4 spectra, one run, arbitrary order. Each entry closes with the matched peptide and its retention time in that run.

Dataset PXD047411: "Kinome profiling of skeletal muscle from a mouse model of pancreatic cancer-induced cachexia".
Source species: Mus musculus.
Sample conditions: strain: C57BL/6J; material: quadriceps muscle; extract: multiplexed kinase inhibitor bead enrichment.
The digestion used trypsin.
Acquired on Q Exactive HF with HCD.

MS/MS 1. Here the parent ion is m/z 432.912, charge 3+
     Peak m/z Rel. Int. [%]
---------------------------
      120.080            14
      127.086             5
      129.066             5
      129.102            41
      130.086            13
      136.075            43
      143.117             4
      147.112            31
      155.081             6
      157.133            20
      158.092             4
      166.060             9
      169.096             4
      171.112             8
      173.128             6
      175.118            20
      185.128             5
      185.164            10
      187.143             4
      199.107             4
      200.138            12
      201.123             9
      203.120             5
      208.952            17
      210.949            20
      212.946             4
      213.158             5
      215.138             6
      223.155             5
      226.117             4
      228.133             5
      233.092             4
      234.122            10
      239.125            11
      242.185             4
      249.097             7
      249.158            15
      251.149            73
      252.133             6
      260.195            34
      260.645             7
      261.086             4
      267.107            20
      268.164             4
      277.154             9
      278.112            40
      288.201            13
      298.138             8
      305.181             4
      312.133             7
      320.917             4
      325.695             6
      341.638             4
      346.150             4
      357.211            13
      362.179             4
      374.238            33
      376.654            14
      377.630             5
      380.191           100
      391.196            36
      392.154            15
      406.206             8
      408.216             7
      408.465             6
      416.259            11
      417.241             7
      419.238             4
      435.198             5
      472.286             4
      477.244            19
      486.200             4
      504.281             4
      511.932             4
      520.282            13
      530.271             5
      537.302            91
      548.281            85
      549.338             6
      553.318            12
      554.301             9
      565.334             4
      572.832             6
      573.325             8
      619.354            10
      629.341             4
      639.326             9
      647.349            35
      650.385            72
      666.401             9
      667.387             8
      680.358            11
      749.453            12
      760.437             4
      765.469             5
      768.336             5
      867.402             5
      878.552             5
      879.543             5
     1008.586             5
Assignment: LHEPAVLYNLK [confident, 99%]
Fragment annotation:
129.102	y1-18
130.086	y1-17
136.075	imm. Y
143.117	int. AV-28
147.112	y1
169.096	int. PA
171.112	int. AV
185.164	int. VL-28
200.138	int. NL-28
213.158	int. VL
223.155	a2
228.133	int. NL
239.125	b4(2+)
242.185	y2-18
249.097	int. HE-18
249.158	int. LY-28
251.149	b2
260.195	y2
267.107	int. HE
268.164	int. PAV
277.154	int. LY
278.112	int. YN
298.138	int. EPA
325.695	y5(2+)
357.211	y3-17
362.179	b3-18
374.238	y3
380.191	b3
391.196	int. LYN
435.198	int. HEPA
477.244	b4
504.281	int. LYNL
520.282	a5
530.271	b5-18
537.302	y4
548.281	b5
619.354	a6
629.341	b6-18
647.349	b6
650.385	y5
749.453	y6
760.437	b7
tR = 54.5 min

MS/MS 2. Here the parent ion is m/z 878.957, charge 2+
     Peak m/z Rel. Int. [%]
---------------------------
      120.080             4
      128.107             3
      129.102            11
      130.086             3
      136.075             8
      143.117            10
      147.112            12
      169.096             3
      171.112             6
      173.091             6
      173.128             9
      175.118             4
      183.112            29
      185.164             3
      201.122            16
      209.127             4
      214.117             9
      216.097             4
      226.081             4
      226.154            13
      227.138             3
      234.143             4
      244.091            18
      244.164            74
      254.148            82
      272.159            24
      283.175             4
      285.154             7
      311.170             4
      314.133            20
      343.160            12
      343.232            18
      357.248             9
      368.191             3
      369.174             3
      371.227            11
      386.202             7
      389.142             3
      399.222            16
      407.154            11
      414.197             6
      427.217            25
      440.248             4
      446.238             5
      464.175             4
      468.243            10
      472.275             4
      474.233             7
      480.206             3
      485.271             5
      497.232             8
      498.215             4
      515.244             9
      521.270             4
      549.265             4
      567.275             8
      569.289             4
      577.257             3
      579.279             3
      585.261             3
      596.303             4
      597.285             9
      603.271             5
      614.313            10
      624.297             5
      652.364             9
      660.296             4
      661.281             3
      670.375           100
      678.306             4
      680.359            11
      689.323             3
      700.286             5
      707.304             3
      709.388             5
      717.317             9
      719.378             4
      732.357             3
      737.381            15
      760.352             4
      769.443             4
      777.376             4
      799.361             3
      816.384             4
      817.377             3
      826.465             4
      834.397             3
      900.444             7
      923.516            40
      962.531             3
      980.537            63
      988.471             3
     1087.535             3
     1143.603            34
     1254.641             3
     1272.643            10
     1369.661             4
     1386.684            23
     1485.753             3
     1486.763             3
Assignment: VTAVNEYGPGVPTDIPK [confident, 99%]
Fragment annotation:
129.102	y1-18
130.086	y1-17
136.075	imm. Y
143.117	int. AV-28
147.112	y1
171.112	int. AV
173.091	int. TA
173.128	a2
183.112	b2-18
201.122	b2
214.117	int. VN
216.097	int. NE-28
226.081	int. NE-18
226.154	y2-18
227.138	y2-17
244.091	int. NE
244.164	y2
254.148	b3-18
272.159	b3
285.154	int. AVN
311.170	int. GPGV
314.133	int. PTD
343.160	int. VNE
343.232	a4
357.248	y3
371.227	b4
386.202	int. TAVN
389.142	int. NEY-18
407.154	int. NEY
414.197	int. AVNE
427.217	int. PTDI
464.175	int. NEYG
468.243	b5-17
472.275	y4
485.271	b5
567.275	int. PGVPTD
596.303	b6-18
597.285	b6-17
614.313	b6
652.364	y6-18
670.375	y6
760.352	b7-17
769.443	y7
777.376	b7
816.384	b8-18
817.377	b8-17
826.465	y8
834.397	b8
923.516	y9
962.531	y10-18
980.537	y10
988.471	b10
1087.535	b11
1143.603	y11
1254.641	y12-18
1272.643	y12
1369.661	y13-17
1386.684	y13
1485.753	y14
1486.763	y14 M+1
tR = 70.0 min

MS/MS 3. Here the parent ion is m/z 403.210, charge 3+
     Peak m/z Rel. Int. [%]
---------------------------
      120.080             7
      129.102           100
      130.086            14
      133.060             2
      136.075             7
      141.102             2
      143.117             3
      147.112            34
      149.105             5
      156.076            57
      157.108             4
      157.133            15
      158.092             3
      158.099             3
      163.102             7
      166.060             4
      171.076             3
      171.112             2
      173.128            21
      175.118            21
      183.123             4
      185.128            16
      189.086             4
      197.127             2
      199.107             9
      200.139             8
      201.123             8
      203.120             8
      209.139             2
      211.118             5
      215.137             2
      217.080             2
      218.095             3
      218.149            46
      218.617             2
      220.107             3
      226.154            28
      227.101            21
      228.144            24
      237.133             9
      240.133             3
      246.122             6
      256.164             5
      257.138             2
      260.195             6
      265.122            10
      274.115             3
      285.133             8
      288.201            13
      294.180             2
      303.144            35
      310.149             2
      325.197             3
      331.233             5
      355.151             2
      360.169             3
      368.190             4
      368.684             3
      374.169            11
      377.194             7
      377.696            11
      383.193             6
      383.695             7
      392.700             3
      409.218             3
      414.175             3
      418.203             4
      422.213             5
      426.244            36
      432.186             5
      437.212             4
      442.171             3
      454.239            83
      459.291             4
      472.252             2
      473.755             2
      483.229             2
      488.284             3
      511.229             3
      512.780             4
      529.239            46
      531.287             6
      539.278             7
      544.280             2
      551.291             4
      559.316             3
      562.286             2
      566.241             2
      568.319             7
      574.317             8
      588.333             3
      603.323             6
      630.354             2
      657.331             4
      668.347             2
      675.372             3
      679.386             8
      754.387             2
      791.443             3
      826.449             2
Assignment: RAPEPKPEFH [confident, 99%]
Fragment annotation:
120.080	imm. F
156.076	y1
163.102	b3(2+)
211.118	b2-17
218.617	b4-18(2+)
228.144	b2
265.122	y4(2+)
285.133	y2-18
303.144	y2
325.197	b3
374.169	int. PEF
377.696	y6(2+)
414.175	y3-18
426.244	a4
432.186	y3
437.212	b4-17
454.239	b4
511.229	y4-18
529.239	y4
551.291	b5
657.331	y5
679.386	b6
754.387	y6
tR = 14.6 min

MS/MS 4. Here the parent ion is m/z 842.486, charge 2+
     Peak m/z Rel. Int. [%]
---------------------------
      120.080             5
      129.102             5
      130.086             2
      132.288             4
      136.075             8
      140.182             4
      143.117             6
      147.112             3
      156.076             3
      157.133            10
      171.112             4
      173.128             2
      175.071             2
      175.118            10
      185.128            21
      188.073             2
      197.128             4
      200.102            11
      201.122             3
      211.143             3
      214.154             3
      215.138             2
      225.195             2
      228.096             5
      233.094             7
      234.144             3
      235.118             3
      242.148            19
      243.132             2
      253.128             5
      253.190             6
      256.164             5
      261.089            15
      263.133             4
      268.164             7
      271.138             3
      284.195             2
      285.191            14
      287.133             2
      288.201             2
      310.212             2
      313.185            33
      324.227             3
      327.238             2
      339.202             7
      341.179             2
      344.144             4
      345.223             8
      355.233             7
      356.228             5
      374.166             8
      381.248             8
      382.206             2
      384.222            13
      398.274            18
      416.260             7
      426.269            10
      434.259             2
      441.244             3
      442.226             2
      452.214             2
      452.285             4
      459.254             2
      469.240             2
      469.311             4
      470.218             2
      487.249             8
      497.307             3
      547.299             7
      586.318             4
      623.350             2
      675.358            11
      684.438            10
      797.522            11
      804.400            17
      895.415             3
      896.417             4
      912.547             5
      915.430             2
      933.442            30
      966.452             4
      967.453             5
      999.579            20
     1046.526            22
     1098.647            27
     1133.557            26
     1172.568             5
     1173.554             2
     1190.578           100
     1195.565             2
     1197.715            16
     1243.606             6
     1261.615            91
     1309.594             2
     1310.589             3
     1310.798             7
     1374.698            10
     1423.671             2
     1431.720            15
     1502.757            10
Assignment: SSAQLVVSDIPVVLTR [confident, 99%]
Fragment annotation:
175.071	b2
175.118	y1
228.096	b3-18
374.166	b4
459.254	a5
469.240	b5-18
470.218	b5-17
487.249	b5
586.318	b6
684.438	y6
797.522	y7
912.547	y8
999.579	y9
1098.647	y10
1197.715	y11
1310.798	y12
tR = 98.9 min